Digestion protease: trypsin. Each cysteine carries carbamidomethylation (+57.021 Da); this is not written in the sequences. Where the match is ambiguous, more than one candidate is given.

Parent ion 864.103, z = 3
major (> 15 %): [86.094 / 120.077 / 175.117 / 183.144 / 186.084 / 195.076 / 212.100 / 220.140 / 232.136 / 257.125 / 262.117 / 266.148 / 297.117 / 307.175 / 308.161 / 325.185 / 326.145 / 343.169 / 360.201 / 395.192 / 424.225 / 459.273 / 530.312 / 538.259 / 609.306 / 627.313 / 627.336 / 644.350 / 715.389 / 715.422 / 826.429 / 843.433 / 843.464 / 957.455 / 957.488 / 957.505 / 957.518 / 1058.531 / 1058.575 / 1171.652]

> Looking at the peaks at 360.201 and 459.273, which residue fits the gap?
Observed 99.072, residue mass 99.068, matched to valine (V).

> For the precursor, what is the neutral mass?
By the relation M = (m/z − 1.00728) × 3, M is 2589.287 Da.

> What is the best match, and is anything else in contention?
NPISGSAFNSATGSQLTNQANAVQGR
Conf.: 99%

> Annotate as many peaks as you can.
{"imm. L/I": 86.094, "y1": 175.117, "internal AN": 186.084, "b2-NH3": 195.076, "b2": 212.100, "y2": 232.136, "internal ANA": 257.125, "internal FN": 262.117, "b3-H2O": 307.175, "b3-NH3": 308.161, "b3": 325.185, "y3-NH3": 343.169, "y3": 360.201, "b4-NH3": 395.192, "y4": 459.273, "y5": 530.312, "b6-H2O": 538.259, "b7-H2O": 609.306, "b7": 627.313, "y6": 644.350, "y7": 715.389, "y8-NH3": 826.429, "y8": 843.433, "b10-H2O": 957.455, "y9": 957.488, "y10": 1058.531, "y11": 1171.652}

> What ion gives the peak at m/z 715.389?
The peak at m/z 715.389 is y7: the last 7 residues (ANAVQGR), charge 1+.

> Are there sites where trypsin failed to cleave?
No site was missed.

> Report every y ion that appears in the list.
y1, y2, y3, y4, y5, y6, y7, y8, y9, y10 and y11.